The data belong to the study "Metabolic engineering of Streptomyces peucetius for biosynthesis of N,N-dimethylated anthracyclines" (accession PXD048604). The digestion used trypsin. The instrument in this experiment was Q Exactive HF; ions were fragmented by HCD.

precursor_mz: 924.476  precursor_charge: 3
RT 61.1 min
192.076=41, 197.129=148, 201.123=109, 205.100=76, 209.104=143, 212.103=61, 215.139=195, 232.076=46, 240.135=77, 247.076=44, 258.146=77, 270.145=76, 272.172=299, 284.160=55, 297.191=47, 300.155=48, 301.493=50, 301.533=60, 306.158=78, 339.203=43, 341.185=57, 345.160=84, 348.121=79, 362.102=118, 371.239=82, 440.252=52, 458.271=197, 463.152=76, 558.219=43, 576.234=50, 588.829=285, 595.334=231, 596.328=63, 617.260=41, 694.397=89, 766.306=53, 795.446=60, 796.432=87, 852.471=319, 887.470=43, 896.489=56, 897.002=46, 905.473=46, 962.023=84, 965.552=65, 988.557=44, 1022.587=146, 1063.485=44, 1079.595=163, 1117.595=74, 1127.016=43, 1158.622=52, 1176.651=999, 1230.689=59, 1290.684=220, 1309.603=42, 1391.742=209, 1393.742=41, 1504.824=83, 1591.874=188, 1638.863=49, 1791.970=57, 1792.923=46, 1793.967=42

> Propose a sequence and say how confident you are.
LTMDDFTGVTVSLTNPGGLGTVHSVPR
Estimated probability: 0.99

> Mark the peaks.
197.129 [b(2)-H2O] | 201.123 [internal-VT] | 212.103 [internal-NP] | 215.139 [b(2)] | 240.135 [internal-TGV-H2O] | 247.076 [internal-MD] | 258.146 [internal-TGV] | 272.172 [y(2)] | 284.160 [internal-SVP] | 348.121 [internal-TMD] | 362.102 [internal-MDD] | 371.239 [y(3)] | 458.271 [y(4)] | 463.152 [internal-TMDD] | 558.219 [b(5)-H2O] | 576.234 [b(5)] | 588.829 [y(12)²⁺] | 595.334 [y(5)] | 694.397 [y(6)] | 795.446 [y(7)] | 796.432 [y(16)²⁺] | 852.471 [y(8)] | 896.489 [y(18)²⁺] | 965.552 [y(9)] | 1063.485 [b(10)-H2O] | 1079.595 [y(11)] | 1176.651 [y(12)] | 1290.684 [y(13)] | 1391.742 [y(14)] | 1504.824 [y(15)] | 1791.970 [y(18)]

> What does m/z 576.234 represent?
Peak at m/z 576.234, assigned b(5): the first 5 residues (LTMDD), charge 1+.